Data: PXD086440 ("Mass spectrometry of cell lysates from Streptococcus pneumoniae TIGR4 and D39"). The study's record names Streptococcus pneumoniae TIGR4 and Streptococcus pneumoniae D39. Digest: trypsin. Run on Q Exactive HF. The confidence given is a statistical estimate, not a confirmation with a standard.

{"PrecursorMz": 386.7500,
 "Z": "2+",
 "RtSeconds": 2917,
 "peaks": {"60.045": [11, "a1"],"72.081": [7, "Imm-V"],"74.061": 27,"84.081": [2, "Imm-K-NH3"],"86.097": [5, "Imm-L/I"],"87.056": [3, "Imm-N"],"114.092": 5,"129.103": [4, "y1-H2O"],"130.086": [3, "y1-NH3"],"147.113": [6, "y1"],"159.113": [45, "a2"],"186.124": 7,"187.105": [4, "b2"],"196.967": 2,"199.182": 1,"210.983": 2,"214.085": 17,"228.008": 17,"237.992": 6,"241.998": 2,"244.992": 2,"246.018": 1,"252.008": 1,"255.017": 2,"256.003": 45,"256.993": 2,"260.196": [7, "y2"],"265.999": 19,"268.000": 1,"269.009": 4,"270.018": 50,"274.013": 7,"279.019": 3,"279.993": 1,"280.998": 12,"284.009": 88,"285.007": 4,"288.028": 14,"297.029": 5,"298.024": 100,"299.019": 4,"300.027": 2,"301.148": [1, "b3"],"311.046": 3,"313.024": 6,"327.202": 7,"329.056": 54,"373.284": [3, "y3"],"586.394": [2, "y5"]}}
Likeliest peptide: SVNVIIK
ID confidence: fairly high
Mods: none; Molecular formula: C35H65N9O10; Calculated monoisotopic mass: 771.4854 Da; Explained intensity: 16%; Cleavages seen: 5 of 6; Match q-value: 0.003